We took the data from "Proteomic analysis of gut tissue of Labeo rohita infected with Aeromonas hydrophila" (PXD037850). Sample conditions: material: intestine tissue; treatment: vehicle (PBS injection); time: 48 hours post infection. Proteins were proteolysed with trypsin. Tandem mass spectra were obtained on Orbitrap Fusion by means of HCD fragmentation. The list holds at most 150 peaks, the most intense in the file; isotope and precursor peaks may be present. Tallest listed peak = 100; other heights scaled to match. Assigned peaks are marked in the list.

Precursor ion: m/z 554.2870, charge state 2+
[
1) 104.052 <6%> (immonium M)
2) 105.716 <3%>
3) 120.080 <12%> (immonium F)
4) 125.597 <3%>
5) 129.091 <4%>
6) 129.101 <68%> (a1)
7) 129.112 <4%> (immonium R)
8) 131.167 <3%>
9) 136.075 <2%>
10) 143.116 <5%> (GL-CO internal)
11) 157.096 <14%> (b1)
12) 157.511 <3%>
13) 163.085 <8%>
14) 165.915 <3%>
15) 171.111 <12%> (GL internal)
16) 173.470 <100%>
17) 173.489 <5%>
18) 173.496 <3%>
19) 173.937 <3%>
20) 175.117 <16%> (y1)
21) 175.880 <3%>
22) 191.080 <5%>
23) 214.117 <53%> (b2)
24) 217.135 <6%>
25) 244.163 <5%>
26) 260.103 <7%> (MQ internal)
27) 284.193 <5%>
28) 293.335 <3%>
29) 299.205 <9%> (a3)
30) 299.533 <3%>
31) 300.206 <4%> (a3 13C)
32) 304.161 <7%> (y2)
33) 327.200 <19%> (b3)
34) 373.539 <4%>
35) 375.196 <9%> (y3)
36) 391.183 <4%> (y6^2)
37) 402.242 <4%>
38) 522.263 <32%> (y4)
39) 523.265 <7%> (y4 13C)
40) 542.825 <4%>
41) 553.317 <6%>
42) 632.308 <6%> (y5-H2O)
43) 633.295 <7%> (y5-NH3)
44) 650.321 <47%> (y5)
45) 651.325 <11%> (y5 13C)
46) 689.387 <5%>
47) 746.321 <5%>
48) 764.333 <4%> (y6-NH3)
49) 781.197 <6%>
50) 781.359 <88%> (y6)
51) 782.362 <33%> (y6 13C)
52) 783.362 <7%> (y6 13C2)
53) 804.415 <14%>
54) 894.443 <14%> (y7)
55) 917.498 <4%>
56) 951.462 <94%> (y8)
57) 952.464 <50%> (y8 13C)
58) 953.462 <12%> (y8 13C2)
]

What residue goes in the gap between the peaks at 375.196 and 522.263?
A residue mass of 147.068, that of phenylalanine (F), matches the observed gap of 147.067.

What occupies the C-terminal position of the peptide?
R (arginine).

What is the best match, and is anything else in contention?
1. (carb)-IGLMQFAER, probability 0.85

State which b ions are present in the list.
b1, b2 and b3.

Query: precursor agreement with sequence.
Calculated m/z 554.2844 implies an error of +4.7 ppm.